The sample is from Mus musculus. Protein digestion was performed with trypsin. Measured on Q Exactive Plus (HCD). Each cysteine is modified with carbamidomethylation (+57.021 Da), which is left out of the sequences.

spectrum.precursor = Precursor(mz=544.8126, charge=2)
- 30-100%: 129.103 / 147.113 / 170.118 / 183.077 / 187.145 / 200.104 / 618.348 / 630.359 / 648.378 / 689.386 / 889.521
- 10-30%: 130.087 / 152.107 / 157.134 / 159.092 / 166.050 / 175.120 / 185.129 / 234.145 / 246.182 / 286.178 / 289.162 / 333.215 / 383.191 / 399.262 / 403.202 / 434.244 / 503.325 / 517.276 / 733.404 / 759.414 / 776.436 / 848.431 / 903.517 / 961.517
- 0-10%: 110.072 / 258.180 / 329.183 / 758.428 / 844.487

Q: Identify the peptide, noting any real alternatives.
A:
#1 AQLQK(+86.04)GMVK, probability 90%

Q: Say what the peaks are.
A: y1 (147.113); y2 (246.182); y4 (434.244); y5 (648.378); y6 (776.436); y7 (889.521); b2 (200.104); y1-H2O (129.103); y1-NH3 (130.087); y6-NH3 (759.414); b2-NH3 (183.077); internal-K(+86.04)GM (403.202)

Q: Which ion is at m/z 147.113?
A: The ion y1 gives the peak at m/z 147.113; it corresponds to the last residue (K), charge 1+.